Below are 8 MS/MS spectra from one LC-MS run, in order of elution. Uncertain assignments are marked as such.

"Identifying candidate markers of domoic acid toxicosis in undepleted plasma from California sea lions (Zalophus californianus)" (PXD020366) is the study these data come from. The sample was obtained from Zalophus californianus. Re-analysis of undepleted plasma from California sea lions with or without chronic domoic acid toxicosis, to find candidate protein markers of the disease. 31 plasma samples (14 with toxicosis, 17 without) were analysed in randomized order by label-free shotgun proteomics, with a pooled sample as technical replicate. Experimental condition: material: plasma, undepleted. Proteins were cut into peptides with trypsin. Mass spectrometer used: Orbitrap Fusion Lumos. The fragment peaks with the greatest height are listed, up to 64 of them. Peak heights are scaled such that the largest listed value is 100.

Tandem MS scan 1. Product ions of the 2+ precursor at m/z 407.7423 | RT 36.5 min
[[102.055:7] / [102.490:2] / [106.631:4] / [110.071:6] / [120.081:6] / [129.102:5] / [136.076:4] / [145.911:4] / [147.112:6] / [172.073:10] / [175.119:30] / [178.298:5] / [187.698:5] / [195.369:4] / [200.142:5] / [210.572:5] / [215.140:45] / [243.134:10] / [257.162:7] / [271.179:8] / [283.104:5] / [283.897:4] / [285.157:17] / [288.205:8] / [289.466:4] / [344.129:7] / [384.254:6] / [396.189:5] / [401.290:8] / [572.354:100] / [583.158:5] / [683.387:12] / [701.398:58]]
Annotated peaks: 102.055 [imm(E)]; 172.073 [int GN]; 175.119 [y1]; 215.140 [a2]; 243.134 [b2]; 271.179 [y2-NH3]; 285.157 [int GNL]; 288.205 [y2]; 396.189 [b4-H2O]; 401.290 [y3]; 572.354 [y5]; 683.387 [y6-H2O]; 701.398 [y6]
Putative peptide: LEGNLLR
Chance of being right: 0.98

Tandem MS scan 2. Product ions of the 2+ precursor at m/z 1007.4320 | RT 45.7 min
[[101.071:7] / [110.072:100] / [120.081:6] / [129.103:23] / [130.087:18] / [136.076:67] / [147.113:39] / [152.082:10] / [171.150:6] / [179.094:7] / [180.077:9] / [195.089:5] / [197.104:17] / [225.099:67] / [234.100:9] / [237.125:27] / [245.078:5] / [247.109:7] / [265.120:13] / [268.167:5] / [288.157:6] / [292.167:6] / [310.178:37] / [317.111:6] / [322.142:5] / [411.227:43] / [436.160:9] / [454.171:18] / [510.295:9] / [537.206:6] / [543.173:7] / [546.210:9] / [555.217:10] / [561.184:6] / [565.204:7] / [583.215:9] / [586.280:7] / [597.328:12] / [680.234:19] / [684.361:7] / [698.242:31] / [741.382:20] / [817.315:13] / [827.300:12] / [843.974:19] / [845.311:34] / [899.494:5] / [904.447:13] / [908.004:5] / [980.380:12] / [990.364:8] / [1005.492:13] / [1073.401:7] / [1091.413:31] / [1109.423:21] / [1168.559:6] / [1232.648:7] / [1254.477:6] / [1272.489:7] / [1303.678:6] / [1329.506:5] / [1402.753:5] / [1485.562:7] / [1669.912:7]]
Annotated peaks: 110.072 [imm(H)]; 120.081 [imm(F)]; 129.103 [y1-H2O]; 130.087 [y1-NH3]; 136.076 [imm(Y)]; 147.113 [y1]; 197.104 [a2]; 225.099 [b2]; 237.125 [int YT-CO]; 245.078 [int DE]; 247.109 [int YT-H2O]; 265.120 [int YT]; 288.157 [int SVT]; 292.167 [y2-H2O]; 310.178 [y2]; 317.111 [int SGGD]; 322.142 [int TYG]; 411.227 [y3]; 436.160 [b5-H2O]; 454.171 [b5]; 510.295 [y4]; 546.210 [b10-H2O²⁺]; 555.217 [b10²⁺]; 565.204 [b6-H2O]; 583.215 [b6]; 597.328 [y5]; 680.234 [b7-H2O]; 684.361 [y6]; 698.242 [b7]; 741.382 [y7]; 817.315 [a8]; 827.300 [b8-H2O]; 845.311 [b8]; 904.447 [y8]; 990.364 [b9-H2O]; 1005.492 [y9]; 1091.413 [b10-H2O]; 1109.423 [b10]; 1168.559 [y10]; 1254.477 [b11-H2O]; 1272.489 [b11]; 1329.506 [b12]; 1485.562 [b14-H2O]
Putative peptide: HSGGDEDFYTYGSSVTYK via the M+1 peak
Chance of being right: 0.99

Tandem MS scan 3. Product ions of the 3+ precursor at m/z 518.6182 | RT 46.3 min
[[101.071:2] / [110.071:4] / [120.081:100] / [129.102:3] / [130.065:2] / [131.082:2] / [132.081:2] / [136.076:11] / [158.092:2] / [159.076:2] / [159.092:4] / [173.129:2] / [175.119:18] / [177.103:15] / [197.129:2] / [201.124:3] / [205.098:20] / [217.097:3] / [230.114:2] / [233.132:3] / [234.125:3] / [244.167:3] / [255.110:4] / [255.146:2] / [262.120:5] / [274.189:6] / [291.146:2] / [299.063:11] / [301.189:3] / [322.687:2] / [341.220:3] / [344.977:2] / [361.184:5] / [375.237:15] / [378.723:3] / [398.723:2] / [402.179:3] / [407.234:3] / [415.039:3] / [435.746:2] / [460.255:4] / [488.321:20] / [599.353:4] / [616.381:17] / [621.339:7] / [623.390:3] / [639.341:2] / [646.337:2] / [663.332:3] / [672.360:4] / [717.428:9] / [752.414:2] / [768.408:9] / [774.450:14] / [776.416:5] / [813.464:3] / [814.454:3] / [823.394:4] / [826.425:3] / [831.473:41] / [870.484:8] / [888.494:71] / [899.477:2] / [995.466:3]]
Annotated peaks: 110.071 [imm(H)]; 120.081 [imm(F)]; 158.092 [y1-NH3]; 175.119 [y1]; 255.146 [y2-NH3]; 621.339 [y5]; 672.360 [b6]; 768.408 [y6]
Putative peptide: LNHLGHIFTFTPR via the M+1 peak
Chance of being right: 0.40
Alternatives: anything else 0.60

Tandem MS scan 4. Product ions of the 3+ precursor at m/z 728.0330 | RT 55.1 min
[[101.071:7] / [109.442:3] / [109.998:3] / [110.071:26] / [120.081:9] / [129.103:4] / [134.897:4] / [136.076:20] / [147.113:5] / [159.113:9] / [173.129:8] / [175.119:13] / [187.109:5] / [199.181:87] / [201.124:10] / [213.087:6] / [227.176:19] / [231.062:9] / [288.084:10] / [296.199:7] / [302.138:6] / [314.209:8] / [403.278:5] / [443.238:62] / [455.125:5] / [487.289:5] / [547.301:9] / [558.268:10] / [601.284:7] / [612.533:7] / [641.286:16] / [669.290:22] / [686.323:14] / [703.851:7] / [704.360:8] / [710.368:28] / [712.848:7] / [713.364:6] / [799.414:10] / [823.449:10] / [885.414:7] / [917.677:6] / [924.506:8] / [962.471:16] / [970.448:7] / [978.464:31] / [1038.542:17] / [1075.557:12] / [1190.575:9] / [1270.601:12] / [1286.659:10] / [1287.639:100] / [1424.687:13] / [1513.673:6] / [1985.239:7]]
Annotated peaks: 101.071 [imm(Q)]; 110.071 [imm(H)]; 136.076 [imm(Y)]; 159.113 [int SV-CO]; 173.129 [int IS-CO]; 175.119 [y1]; 187.109 [int SV]; 199.181 [a2]; 201.124 [int IS]; 213.087 [int PD]; 227.176 [b2]; 296.199 [b3-H2O]; 302.138 [int SVD]; 314.209 [b3]; 443.238 [y4]; 558.268 [y5]; 669.290 [y6-NH3]; 686.323 [y6]; 703.851 [y12-H2O²⁺]; 712.848 [y12²⁺]; 799.414 [y7]; 885.414 [y15²⁺]; 962.471 [y8]; 978.464 [y17²⁺]; 1075.557 [y9]; 1190.575 [y10]; 1270.601 [y11-NH3]; 1287.639 [y11]; 1424.687 [y12]
Putative peptide: LISVDTEHPDIYLQN(+0.98)GPNR
Chance of being right: 0.98

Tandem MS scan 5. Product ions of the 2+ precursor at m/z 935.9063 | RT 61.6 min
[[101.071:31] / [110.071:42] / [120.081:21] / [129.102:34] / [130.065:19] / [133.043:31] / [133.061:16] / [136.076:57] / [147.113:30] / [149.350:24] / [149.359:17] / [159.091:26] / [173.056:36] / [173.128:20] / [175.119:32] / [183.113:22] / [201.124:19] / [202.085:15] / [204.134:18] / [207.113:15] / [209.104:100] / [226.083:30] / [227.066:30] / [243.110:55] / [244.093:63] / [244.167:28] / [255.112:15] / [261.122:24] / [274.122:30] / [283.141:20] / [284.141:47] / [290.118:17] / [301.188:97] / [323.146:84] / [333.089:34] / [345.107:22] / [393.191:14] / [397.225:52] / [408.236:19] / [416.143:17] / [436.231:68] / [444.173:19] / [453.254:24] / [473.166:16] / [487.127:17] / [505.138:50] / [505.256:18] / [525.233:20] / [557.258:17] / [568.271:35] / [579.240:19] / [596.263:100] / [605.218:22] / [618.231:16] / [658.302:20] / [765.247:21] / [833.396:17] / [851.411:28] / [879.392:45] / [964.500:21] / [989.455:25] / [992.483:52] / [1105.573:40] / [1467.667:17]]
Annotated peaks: 101.071 [imm(Q)]; 110.071 [imm(H)]; 133.043 [imm(C(cam))]; 133.061 [y1]; 159.091 [imm(W)]; 209.104 [b2]; 243.110 [y2-H2O]; 244.093 [y2-NH3]; 261.122 [y2]; 323.146 [b3]; 333.089 [int C(+57.02)GD]; 345.107 [int GDGD]; 397.225 [int PWL]; 408.236 [a4]; 416.143 [y4-NH3]; 436.231 [b4]; 444.173 [int C(+57.02)PW]; 557.258 [int LC(+57.02)PW]; 568.271 [a5]; 579.240 [b5-NH3]; 596.263 [b5]; 605.218 [y6]; 765.247 [y7]; 879.392 [b7]; 992.483 [b8]; 1105.573 [b9]
Putative peptide: AHNLC(+57.02)PWLLC(+57.02)GDGDQN via the M+1 peak
Chance of being right: 0.99

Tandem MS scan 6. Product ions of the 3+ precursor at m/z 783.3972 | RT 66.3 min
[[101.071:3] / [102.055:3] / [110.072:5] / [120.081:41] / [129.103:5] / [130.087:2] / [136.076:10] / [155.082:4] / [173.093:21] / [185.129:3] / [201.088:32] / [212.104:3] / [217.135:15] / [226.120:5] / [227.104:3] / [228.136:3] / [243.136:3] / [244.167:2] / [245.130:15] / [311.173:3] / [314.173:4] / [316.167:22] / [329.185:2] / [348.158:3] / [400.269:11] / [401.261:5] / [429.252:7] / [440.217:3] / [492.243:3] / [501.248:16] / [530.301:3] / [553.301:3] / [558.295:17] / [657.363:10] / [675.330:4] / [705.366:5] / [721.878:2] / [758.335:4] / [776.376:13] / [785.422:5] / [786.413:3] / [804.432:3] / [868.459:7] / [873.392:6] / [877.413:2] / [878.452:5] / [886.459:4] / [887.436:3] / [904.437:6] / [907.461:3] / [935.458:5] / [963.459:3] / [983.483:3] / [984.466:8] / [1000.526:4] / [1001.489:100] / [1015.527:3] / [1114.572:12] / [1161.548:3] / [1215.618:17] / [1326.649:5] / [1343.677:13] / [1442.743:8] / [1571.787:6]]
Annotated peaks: 101.071 [imm(Q)]; 102.055 [imm(E)]; 120.081 [imm(F)]; 129.103 [y1-H2O]; 130.087 [y1-NH3]; 173.093 [a2]; 185.129 [int AL]; 201.088 [b2]; 217.135 [int FP-CO]; 226.120 [int PQ]; 228.136 [int VQ]; 243.136 [int LE]; 244.167 [y2]; 245.130 [int FP]; 311.173 [int VQT-H2O]; 314.173 [int ALE]; 316.167 [int PFA]; 329.185 [int VQT]; 348.158 [b3]; 400.269 [y3]; 429.252 [int PFAL]; 492.243 [y8-H2O²⁺]; 501.248 [y8²⁺]; 558.295 [int PFALE]; 657.363 [int PFALEV]; 675.330 [y5]; 721.878 [y12²⁺]; 776.376 [y6]; 887.436 [b8-H2O]; 904.437 [y7]; 983.483 [y8-H2O]; 984.466 [y8-NH3]; 1000.526 [y17²⁺]; 1001.489 [y8]; 1114.572 [y9]; 1215.618 [y10]; 1326.649 [y11-NH3]; 1343.677 [y11]; 1442.743 [y12]; 1571.787 [y13]
Putative peptide: AEFPFALEVQTLPQTC(+57.02)DRPK via the M+1 peak
Chance of being right: 0.99

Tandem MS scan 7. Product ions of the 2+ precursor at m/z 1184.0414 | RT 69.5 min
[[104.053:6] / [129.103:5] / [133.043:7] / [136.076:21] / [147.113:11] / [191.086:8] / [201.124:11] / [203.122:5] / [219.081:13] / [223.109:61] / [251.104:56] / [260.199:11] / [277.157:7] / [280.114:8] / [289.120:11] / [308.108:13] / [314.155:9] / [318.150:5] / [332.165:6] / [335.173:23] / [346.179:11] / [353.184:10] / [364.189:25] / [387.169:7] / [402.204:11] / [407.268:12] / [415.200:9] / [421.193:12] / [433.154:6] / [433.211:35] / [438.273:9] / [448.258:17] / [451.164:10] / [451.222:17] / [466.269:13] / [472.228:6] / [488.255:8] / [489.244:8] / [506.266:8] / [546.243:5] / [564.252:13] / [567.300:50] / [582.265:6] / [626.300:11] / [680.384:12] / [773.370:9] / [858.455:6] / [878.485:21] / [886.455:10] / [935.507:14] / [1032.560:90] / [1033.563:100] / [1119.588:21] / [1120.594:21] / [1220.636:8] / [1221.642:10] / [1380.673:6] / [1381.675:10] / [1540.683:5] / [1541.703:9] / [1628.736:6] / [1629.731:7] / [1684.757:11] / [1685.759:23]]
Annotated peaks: 104.053 [imm(M)]; 129.103 [y1-H2O]; 133.043 [imm(C(cam))]; 136.076 [imm(Y)]; 147.113 [y1]; 191.086 [int SM-CO]; 201.124 [int LS]; 219.081 [int SM]; 223.109 [a2]; 251.104 [b2]; 260.199 [y2]; 277.157 [int YL]; 280.114 [int C(+57.02)F-CO]; 308.108 [int C(+57.02)F]; 314.155 [int LSM-H2O]; 318.150 [int SMV]; 332.165 [int LSM]; 346.179 [b3-H2O]; 353.184 [int PGPT]; 364.189 [b3]; 407.268 [y3]; 421.193 [int IC(+57.02)F]; 433.211 [b4-H2O]; 451.222 [b4]; 466.269 [int PGPTI]; 472.228 [int PTIC(+57.02)]; 564.252 [b5-H2O]; 567.300 [y4]; 582.265 [b5]; 626.300 [int PGPTIC(+57.02)]; 680.384 [y5]; 878.485 [y7]; 935.507 [y8]; 1032.560 [y9]; 1033.563 [y9 iso1]; 1119.588 [y10]; 1120.594 [y10 iso1]; 1220.636 [y11]; 1221.642 [y11 iso1]; 1380.673 [y12]; 1381.675 [y12 iso1]; 1684.757 [y15]; 1685.759 [y15 iso1]
Putative peptide: SYLSMVGSC(+57.02)C(+57.02)TSPGPTIC(+57.02)FLK via the M+2 peak
Chance of being right: 0.99

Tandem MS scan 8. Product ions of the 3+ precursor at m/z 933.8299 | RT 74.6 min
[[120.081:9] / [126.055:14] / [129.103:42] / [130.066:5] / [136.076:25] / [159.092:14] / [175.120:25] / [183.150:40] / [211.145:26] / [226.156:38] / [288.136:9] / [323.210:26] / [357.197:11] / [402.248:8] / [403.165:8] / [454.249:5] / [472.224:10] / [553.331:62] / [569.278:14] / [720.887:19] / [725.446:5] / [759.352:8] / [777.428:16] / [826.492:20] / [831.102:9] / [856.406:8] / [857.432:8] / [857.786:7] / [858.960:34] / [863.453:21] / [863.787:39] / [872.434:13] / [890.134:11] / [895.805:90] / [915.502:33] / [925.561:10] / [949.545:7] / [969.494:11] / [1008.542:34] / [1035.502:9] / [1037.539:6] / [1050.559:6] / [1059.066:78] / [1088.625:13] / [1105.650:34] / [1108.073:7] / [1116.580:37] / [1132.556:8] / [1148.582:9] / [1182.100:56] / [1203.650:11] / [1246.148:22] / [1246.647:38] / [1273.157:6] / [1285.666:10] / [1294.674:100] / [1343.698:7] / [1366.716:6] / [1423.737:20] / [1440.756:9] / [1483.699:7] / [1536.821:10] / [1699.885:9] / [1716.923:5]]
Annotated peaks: 136.076 [imm(Y)]; 159.092 [imm(W)]; 175.120 [y1]; 183.150 [a2]; 211.145 [b2]; 226.156 [int PK]; 288.136 [int TW]; 323.210 [int PPK]; 357.197 [int PKM]; 402.248 [y3]; 403.165 [int DTW]; 454.249 [int PPKM]; 472.224 [int PKMD]; 553.331 [y9²⁺]; 569.278 [int PPKMD]; 720.887 [y12²⁺]; 725.446 [y6-NH3]; 759.352 [int PKMDTW]; 777.428 [y13²⁺]; 826.492 [y7-NH3]; 831.102 [y20³⁺]; 858.960 [y14²⁺]; 863.453 [y21³⁺]; 863.787 [y21³⁺ iso1]; 895.805 [y22³⁺]; 915.502 [y15²⁺]; 925.561 [y8-NH3]; 969.494 [b8]; 1008.542 [y16²⁺]; 1050.559 [y17-NH3²⁺]; 1059.066 [y17²⁺]; 1088.625 [y9-NH3]; 1105.650 [y9]; 1108.073 [y18-NH3²⁺]; 1116.580 [y18²⁺]; 1182.100 [y19²⁺]; 1203.650 [y10-NH3]; 1246.148 [y20²⁺]; 1246.647 [y20²⁺ iso1]; 1285.666 [y21-H2O²⁺]; 1294.674 [y21²⁺]; 1366.716 [y11-NH3]; 1423.737 [y12-NH3]; 1440.756 [y12]; 1536.821 [y13-NH3]; 1699.885 [y14-NH3]; 1716.923 [y14]
Putative peptide: IPPKMDTWLYLGYDYVTALRNLR via the M+1 peak
Chance of being right: 0.99